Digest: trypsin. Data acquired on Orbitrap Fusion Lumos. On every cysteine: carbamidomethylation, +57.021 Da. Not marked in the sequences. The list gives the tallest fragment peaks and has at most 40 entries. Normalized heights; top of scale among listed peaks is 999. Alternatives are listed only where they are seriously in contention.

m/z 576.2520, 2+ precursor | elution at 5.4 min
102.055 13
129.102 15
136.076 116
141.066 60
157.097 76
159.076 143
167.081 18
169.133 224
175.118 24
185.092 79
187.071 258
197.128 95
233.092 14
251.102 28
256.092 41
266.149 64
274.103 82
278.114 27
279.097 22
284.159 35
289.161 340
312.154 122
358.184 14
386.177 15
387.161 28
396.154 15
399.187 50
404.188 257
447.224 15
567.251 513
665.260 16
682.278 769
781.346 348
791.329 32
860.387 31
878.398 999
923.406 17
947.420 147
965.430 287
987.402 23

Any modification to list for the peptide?
No, nothing to report.

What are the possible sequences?
GESPVDYDGGR
Confidence: 0.99

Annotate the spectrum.
m/z 102.055: imm E
m/z 136.076: imm Y
m/z 157.097: int(SP-CO)
m/z 159.076: a2
m/z 167.081: int(SP-H2O)
m/z 169.133: int(PV-CO)
m/z 175.118: y1
m/z 185.092: int(SP)
m/z 187.071: b2
m/z 197.128: int(PV)
m/z 251.102: int(DY-CO)
m/z 256.092: b3-H2O
m/z 266.149: int(SPV-H2O)
m/z 274.103: b3
m/z 279.097: int(DY)
m/z 284.159: int(SPV)
m/z 289.161: y3
m/z 312.154: int(PVD)
m/z 386.177: y4-H2O
m/z 387.161: y4-NH3
m/z 399.187: int(SPVD)
m/z 404.188: y4
m/z 567.251: y5
m/z 682.278: y6
m/z 781.346: y7
m/z 860.387: y8-H2O
m/z 878.398: y8
m/z 947.420: y9-H2O
m/z 965.430: y9

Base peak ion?
m/z 878.398 is identified as y8, representing the last 8 residues (PVDYDGGR), charge 1+.